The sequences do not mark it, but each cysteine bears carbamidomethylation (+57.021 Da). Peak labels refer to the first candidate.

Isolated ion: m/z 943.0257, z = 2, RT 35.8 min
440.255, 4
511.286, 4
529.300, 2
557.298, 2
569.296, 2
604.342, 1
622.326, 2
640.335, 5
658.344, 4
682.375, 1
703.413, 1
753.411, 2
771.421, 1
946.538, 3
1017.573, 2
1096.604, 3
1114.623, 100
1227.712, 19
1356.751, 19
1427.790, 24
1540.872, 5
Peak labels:
604.342,y6
703.413,y7
946.538,y10
1017.573,y11
1114.623,y12
1227.712,y13
1356.751,y14
1427.790,y15
1540.872,y16
529.300,b6
658.344,b7
771.421,b8
1096.604,y12-H2O
440.255,b5-H2O
511.286,b6-H2O
640.335,b7-H2O
753.411,b8-H2O
Candidate peptides:
- TAATLAELPAGSVVGTASLR	0.90
Molecular formula: C81H141N23O28
Precursor error: +2.8 ppm
Share of listed intensity explained: 97%
Backbone bonds with an ion: 9 of 19
Neutral mass: 1884.037 Da
Peptide ends: one end was not made by the enzyme

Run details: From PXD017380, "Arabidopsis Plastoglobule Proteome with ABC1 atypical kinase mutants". organism=Arabidopsis thaliana. The peptides come from proteins digested with trypsin. Spectrometer: Q Exactive.